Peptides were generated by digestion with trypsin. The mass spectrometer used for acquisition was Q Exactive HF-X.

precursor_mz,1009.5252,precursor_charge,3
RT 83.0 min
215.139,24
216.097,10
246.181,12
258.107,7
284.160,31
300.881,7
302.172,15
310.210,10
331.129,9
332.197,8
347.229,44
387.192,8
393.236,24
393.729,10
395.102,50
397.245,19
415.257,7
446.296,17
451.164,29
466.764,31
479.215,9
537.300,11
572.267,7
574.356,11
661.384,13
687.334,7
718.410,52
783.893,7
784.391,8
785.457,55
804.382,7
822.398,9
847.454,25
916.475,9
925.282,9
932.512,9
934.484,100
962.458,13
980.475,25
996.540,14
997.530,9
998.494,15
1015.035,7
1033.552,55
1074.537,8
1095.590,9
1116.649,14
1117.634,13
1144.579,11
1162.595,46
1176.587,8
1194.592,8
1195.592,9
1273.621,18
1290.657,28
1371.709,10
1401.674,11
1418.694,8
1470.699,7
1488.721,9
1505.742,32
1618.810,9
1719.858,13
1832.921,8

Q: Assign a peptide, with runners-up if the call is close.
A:
#1 TLSIYN(deam)FSAPVLTLSQQEVSEGSQVTVK - high, 95%

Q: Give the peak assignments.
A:
b2: 215.14
SQ internal: 216.10
y2: 246.18
QE internal: 258.11
b3-H2O: 284.16
b3: 302.17
PVL internal: 310.21
y3: 347.23
b4-H2O: 397.25
b4: 415.26
y4: 446.30
SIYN(deam) internal: 479.22
y5: 574.36
y6: 661.38
y7: 718.41
b7-H2O: 822.40
y8: 847.45
y9-H2O: 916.48
y9: 934.48
b9-H2O: 980.48
b9: 998.49
y19++: 1015.04
y10: 1033.55
y11-H2O: 1144.58
y11: 1162.60
b11-H2O: 1176.59
b11: 1194.59
b11 iso1: 1195.59
y12-NH3: 1273.62
y12: 1290.66
y13-NH3: 1401.67
y13: 1418.69
y14-NH3: 1488.72
y14: 1505.74
y15: 1618.81
y16: 1719.86

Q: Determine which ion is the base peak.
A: m/z 934.484 corresponds to y9, i.e. the last 9 residues (SEGSQVTVK), charge 1+.

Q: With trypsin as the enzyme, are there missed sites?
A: Missed cleavages: none.

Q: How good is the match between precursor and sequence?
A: Error +1.4 ppm vs. calculated m/z 1009.5238.

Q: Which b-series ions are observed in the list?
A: b2, b3, b4, b9 and b11.